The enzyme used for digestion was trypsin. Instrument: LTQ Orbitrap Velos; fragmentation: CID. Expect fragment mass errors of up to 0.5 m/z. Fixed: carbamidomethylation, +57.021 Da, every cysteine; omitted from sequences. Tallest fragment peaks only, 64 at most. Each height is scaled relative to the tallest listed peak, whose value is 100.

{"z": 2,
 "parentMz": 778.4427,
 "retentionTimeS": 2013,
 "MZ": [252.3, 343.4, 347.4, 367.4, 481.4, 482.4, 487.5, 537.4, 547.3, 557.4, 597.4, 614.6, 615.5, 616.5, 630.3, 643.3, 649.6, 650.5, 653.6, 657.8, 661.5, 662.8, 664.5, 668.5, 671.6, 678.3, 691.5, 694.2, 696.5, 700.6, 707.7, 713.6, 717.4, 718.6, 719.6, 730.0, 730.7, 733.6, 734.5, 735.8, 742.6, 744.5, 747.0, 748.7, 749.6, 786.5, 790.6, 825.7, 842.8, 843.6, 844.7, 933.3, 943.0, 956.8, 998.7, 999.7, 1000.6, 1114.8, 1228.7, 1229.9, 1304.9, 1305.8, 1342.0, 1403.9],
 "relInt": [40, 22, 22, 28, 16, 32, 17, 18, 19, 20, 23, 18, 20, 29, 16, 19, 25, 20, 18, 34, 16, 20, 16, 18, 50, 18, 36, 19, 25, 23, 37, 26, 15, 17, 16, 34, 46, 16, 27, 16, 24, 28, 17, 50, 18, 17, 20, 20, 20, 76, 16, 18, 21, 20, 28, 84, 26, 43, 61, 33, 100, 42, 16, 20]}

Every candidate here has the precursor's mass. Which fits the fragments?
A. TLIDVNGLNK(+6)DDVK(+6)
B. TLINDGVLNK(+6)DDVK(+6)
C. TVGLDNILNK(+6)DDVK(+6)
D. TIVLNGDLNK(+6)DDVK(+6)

Option B: TLINDGVLNK(+6)DDVK(+6). Count of matched b and y ions: 15 for A, 18 for B, 13 for C and 12 for D.

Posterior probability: 99%
Ion assignments: b12 = 1304.9 | y9 = 999.7 | y7 = 843.6 | y11 = 1228.7 | y12^2 = 671.6 | y6 = 730.7 | y10 = 1114.8 | b12 iso1 = 1305.8 | y2 = 252.3 | y11 iso1 = 1229.9 | y4 = 482.4 | y5 = 616.5 | y3 = 367.4 | y9 iso1 = 1000.6 | b7-NH3 = 696.5 | b6-NH3 = 597.4 | b5 = 557.4 | b13 = 1403.9 | b6 = 614.6 | y7 iso1 = 844.7